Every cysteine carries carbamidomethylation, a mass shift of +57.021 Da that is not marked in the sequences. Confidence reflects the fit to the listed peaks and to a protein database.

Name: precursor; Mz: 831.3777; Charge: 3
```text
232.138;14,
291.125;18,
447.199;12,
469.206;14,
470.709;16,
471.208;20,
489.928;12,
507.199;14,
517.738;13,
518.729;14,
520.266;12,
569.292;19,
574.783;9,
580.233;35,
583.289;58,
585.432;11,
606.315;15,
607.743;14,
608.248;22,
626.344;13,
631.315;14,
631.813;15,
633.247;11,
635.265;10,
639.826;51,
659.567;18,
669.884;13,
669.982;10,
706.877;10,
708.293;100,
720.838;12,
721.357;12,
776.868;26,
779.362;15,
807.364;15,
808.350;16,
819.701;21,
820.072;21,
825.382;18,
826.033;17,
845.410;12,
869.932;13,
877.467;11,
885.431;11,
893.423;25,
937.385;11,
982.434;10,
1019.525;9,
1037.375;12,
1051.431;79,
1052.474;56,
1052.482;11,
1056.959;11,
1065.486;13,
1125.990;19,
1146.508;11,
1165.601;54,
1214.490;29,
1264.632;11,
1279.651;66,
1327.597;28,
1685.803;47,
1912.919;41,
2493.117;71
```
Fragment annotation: 232.138 [y2+ +GR], 580.233 [y5+ +CGM], 708.293 [y6+ +Q], 807.364 [y7+ +V], 1051.431 [y9+ +DE], 1214.490 [y10+ +Y], 607.743 [y10++], 1327.597 [y11+ +I], 720.838 [y12++ +L], 1125.990 [y19++], 1052.482 [b9+], 583.289 [b10++ +L], 639.826 [b11++ +I], 721.357 [b12++ +Y], 1685.803 [b14+ +DE], 1912.919 [b16+ +VQ], 1065.486 [b18++ +CG], 517.738 [b9-H2O++], 574.783 [b10-NH3++], 631.315 [b11-NH3++], 1056.959 [b18-NH3++], 825.382 [prec-H2O+++], 631.813 [b11-NH3++ 13C]
Match: QLCDEHGVLLIYDEVQCGMGR
Est. probability: 90%
PTMs: only the fixed ones
Molecular formula: C104H166N30O35S3
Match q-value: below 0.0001
Protein's organism: Caulobacter vibrioides
Residues whose order the peaks leave open: Q1-L2, C3-L9, D13-E14, C17-G18, G20-R21

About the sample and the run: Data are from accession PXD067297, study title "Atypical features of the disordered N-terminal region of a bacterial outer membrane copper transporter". The sample was sourced from Caulobacter vibrioides NA1000. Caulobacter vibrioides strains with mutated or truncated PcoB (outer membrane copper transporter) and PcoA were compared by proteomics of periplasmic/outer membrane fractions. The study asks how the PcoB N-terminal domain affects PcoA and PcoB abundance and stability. Sample details: strain: NA1000; medium: PYE. Peptides were generated by digestion with trypsin. The mass spectrometer was timsTOF Pro.